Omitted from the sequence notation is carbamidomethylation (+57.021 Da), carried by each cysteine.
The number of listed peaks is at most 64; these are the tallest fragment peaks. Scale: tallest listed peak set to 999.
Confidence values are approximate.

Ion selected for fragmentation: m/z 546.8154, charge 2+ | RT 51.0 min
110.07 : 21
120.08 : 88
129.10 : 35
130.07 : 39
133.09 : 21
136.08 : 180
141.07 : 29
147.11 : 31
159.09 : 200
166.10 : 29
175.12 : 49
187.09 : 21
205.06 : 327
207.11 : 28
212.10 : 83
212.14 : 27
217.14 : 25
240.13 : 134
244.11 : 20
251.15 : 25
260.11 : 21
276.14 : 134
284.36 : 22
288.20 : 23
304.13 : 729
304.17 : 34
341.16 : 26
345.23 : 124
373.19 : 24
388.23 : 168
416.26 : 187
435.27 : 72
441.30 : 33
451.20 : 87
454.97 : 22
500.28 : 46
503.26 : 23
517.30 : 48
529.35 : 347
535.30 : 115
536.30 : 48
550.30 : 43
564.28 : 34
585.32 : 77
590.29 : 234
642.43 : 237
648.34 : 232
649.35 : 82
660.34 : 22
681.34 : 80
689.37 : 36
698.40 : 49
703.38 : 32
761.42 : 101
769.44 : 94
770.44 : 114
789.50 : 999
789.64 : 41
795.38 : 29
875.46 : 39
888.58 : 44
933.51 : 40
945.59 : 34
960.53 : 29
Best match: M(ox)GVFILAGIR
How sure: 99%
Modified residues: oxidation on M1
Calculated mass: 1091.6161 Da
Matched intensity: 56%
Backbone bonds with an ion: 9 of 9
Protein match: P3 protein (SLC10A3, P09131)
Protein's organism: Homo sapiens
Observed mass: 1091.616 Da
Residues the ladder does not order: none
Marked peaks:
| m/z | ion |
|---|---|
| 120.08 | Imm-F |
| 141.07 | b2-CH4SO+ |
| 175.12 | y1+ |
| 205.06 | b2+ |
| 240.13 | b3-CH4SO+ |
| 276.14 | a3+ |
| 288.20 | y2+ |
| 304.13 | b3+ |
| 304.17 | internal GVF |
| 345.23 | y3+ |
| 416.26 | y4+ |
| 451.20 | b4+ |
| 529.35 | y5+ |
| 564.28 | b5+ |
| 642.43 | y6+ |
| 789.50 | y7+ |
| 888.58 | y8+ |
| 945.59 | y9+ |

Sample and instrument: The sample was sourced from Homo sapiens. The proteins had been digested by trypsin. The fragmentation method was HCD.